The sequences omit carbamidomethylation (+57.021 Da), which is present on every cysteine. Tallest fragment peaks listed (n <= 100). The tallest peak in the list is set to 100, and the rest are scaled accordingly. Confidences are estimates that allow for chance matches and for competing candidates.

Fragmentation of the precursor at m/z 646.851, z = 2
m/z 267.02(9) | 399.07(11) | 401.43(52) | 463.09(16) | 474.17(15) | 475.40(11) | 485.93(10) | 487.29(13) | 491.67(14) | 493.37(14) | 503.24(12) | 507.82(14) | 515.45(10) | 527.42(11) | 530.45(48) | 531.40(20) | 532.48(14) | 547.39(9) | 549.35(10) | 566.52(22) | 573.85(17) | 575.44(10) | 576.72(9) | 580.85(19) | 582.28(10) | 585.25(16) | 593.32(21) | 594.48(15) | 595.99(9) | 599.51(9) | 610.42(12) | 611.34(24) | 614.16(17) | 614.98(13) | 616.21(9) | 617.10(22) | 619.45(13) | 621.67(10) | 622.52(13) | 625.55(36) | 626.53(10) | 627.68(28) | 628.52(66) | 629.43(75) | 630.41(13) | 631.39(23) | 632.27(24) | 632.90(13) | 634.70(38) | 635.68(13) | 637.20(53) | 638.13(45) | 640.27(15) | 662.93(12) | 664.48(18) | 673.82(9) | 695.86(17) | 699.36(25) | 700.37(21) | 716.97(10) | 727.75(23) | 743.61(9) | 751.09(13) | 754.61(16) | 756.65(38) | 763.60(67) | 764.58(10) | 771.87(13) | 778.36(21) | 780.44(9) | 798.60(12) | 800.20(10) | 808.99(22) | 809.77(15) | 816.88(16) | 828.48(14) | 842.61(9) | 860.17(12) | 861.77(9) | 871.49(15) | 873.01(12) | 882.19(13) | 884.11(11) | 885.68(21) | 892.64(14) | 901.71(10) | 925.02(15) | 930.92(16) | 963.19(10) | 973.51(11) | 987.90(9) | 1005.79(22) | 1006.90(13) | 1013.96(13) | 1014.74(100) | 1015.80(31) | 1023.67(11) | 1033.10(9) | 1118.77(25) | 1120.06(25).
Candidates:
1. FMEELLELIR (prob. 99%)
Modifications: none; Formula: C59H97N13O17S; Backbone bonds with an ion: 6 of 9; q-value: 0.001; Precursor neutral mass: 1291.687 Da; Residues whose order the peaks leave open: F1-M2
Fragment annotation: 401.43: y3, 530.45: y4, 756.65: y6, 885.68: y7, 1014.74: y8, 763.60: b6, 892.64: b7, 1118.77: b9, 531.40: y4 isotope, 764.58: b6 isotope, 1015.80: y8 isotope

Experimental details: Source organism: Selaginella moellendorffii. Conditions of this sample: run type: fraction series; material: green tissue; extract: native protein extract, size exclusion chromatography; fraction: SEC fraction 30. The digest was prepared with trypsin. MS instrument: Orbitrap Fusion Lumos. Fragment m/z values are accurate only to about 0.5.